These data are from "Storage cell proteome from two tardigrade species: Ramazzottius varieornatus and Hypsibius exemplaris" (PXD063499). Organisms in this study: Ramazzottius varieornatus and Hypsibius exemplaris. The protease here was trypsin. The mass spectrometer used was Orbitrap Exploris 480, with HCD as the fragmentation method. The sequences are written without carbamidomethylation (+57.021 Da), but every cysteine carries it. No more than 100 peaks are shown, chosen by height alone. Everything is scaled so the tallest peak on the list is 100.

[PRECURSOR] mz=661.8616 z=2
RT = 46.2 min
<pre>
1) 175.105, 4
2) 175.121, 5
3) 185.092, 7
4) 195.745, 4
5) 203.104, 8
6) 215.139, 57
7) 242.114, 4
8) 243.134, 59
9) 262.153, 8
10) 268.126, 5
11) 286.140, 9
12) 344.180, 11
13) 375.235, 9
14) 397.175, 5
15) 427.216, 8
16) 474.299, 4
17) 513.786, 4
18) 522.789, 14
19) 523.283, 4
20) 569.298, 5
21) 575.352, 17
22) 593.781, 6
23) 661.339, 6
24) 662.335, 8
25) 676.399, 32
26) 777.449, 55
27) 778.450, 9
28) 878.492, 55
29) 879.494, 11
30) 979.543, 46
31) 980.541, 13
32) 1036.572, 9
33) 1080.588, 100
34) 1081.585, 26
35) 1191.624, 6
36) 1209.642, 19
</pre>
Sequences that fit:
1. IETTTTTTVISR [99%]
Modifications: none; Chemical formula: C55H99N15O22; Error: -0.2 ppm; Bonds covered: 11 of 11; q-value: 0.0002; Source protein: Uncharacterized protein (RvY_16068-1, A0A1D1W1N7); Residues: 28-39; Measured neutral mass: 1321.709 Da; Order taken from the database: none
Fragment ions: y1 at 175.121, int TT-H2O at 185.092, int TT at 203.104, a2 at 215.139, b2 at 243.134, y2 at 262.153, b3 at 344.180, y3 at 375.235, b4-H2O at 427.216, y4 at 474.299, y5 at 575.352, y6 at 676.399, y7 at 777.449, y7 isotope at 778.450, y8 at 878.492, y8 isotope at 879.494, y9 at 979.543, y9 isotope at 980.541, y10 at 1080.588, y10 isotope at 1081.585, y11-H2O at 1191.624, y11 at 1209.642